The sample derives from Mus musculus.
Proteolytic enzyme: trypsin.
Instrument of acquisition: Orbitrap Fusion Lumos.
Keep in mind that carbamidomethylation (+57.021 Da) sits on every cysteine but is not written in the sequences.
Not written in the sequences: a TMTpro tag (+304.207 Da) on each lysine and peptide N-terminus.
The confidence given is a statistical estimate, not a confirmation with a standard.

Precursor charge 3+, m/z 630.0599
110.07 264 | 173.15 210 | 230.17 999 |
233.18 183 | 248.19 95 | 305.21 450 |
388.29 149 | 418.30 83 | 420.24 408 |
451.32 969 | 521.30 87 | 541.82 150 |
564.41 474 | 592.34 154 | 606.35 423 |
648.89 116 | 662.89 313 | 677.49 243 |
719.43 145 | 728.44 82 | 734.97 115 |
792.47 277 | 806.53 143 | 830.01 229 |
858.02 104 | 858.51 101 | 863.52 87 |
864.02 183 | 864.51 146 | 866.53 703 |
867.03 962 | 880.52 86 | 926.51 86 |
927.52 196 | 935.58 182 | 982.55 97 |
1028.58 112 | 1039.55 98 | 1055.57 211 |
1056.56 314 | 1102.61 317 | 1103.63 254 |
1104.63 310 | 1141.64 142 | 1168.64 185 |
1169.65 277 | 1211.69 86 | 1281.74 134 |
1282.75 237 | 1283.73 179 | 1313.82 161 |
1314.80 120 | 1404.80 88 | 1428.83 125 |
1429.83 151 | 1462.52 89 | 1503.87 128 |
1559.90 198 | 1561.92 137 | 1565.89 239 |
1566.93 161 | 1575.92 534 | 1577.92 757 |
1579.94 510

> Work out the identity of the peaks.
* 451.32 = y1 +K
* 564.41 = y2 +L
* 677.49 = y3 +I
* 806.53 = y4 +E
* 935.58 = y5 +E
* 734.97 = y7++ +TK
* 420.24 = b1 +D
* 521.30 = b2 +T
* 541.82 = b4++ +KE
* 1211.69 = b5 +E
* 606.35 = b5++
* 662.89 = b6++ +I
* 719.43 = b7++ +L
* 305.21 = cleaved tag

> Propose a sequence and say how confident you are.
- DTKEEILK | very strong, 99%

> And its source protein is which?
Centrin-1 (Cetn1, P41209), residues 101 to 108; the same sequence is also encoded elsewhere (other genes: 1).